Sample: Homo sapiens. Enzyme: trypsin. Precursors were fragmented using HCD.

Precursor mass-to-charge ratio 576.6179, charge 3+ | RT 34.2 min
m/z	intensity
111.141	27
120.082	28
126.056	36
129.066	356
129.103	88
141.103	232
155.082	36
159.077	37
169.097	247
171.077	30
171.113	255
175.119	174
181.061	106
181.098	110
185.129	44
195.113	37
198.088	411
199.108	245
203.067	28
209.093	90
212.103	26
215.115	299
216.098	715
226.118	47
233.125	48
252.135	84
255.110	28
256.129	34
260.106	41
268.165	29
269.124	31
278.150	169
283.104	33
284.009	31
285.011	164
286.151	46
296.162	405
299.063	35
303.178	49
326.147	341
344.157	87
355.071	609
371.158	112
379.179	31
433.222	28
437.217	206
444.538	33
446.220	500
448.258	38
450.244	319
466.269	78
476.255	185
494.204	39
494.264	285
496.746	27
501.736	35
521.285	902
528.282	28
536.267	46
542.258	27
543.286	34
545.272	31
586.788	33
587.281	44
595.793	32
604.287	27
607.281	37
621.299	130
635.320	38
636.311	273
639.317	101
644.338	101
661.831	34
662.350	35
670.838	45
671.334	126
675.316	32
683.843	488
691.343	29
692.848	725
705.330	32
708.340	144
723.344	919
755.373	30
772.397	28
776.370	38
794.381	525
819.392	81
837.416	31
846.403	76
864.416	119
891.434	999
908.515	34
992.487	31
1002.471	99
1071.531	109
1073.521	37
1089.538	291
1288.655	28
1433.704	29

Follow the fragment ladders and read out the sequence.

Converting the precursor at m/z 576.6179 (3+) to neutral mass gives 1726.832 Da.

Reading from the C-terminal end, the y series starts at water plus a proton (19.018):
y1 175.119: +156.101 = R
y2 303.178: +128.059 = Q
y3 450.244: +147.066 = F
y4 521.285: +71.041 = A
y5 636.311: +115.026 = D
y6 723.344: +87.033 = S
y7 794.381: +71.037 = A
y8 891.434: +97.053 = P
y9 992.487: +101.053 = T
y10 1089.538: +97.051 = P
Last y -> MH+ (whole peptide): 638.30 = unidentified residues

Here is the b series, read from the N-terminus and starting from a proton (1.007):
b ion 129.066: +128.059 = a mass that would fit Q, or A + G
b ion 216.098: +87.032 = S
b ion 344.157: +128.059 = Q
b ion 639.317: +295.160 = unidentified residues
b ion 837.416: +198.099 = a mass that would fit P + T

Result: [128.059]SQ[295.160]PTPASDAFQR, incomplete where a mass is shown.

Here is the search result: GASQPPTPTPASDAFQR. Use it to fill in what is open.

GA accounts for the 128.059 gap (calc. 128.059).
PPT accounts for the 295.160 gap (calc. 295.153).
Whole peptide: calculated 1726.827 Da, measured 1726.832.

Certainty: very high
Matched peaks: y8 at 891.434 | y6 at 723.344 | y4 at 521.285 | y13++ at 692.848 | b3 at 216.098 | y7 at 794.381 | y8++ at 446.220 | y13-H2O++ at 683.843 | b3-H2O at 198.088 | PPT internal at 296.162 | b2 at 129.066 | b4-H2O at 326.147 | y3 at 450.244 | y10 at 1089.538 | PPTPT internal at 494.264 | y5 at 636.311 | PT-CO internal at 171.113 | PA internal at 169.097 | PT internal at 199.108 | PA-CO internal at 141.103 | y8-H2O++ at 437.217 | y1 at 175.119 | PPT-H2O internal at 278.150 | b7-H2O at 621.299 | PASD internal at 371.158 | PT-H2O internal at 181.098 | y10-H2O at 1071.531 | b7 at 639.317 | b4 at 344.157 | y2 at 303.178 | QP internal at 226.118 | y2-NH3 at 286.151 | y10-H2O++ at 536.267 | y11-NH3++ at 587.281 | y12-H2O++ at 635.320 | y7-H2O at 776.370 | PP internal at 195.113 | AS internal at 159.077 | PAS internal at 256.129 | y11-H2O++ at 586.788 | y11++ at 595.793 | y6-H2O at 705.330 | y10++ at 545.272 | y9 at 992.487 | b9 at 837.416 | y3-NH3 at 433.222 | immonium F at 120.082 | SD internal at 203.067 | y9++ at 496.746